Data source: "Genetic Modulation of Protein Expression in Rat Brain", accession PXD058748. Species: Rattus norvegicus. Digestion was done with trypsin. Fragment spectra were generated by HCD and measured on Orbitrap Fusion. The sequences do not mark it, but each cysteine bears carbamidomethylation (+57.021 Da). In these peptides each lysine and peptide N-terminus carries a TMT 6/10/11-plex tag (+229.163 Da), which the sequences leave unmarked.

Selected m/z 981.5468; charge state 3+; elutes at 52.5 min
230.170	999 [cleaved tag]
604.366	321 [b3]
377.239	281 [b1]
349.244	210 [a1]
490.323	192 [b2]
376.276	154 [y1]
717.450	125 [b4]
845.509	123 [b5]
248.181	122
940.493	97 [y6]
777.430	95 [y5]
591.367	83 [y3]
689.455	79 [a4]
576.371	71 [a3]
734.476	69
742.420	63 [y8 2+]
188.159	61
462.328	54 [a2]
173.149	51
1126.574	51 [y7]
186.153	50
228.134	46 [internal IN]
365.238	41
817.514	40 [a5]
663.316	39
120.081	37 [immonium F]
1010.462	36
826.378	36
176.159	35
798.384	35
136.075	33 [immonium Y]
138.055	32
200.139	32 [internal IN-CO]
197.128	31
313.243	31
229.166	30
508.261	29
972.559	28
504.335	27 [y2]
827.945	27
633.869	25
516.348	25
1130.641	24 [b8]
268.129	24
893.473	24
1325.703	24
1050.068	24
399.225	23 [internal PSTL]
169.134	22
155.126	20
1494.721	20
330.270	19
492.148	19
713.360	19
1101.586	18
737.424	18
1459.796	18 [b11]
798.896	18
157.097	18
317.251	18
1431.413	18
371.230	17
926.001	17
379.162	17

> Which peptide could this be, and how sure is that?
FINLQPSTLTDKWYGESQK
Est. probability: 99%

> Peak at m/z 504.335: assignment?
m/z 504.335, ion y2, the last 2 residues (QK), charge 1+.

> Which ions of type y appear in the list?
y1, y2, y3, y5, y6, y7 and y8.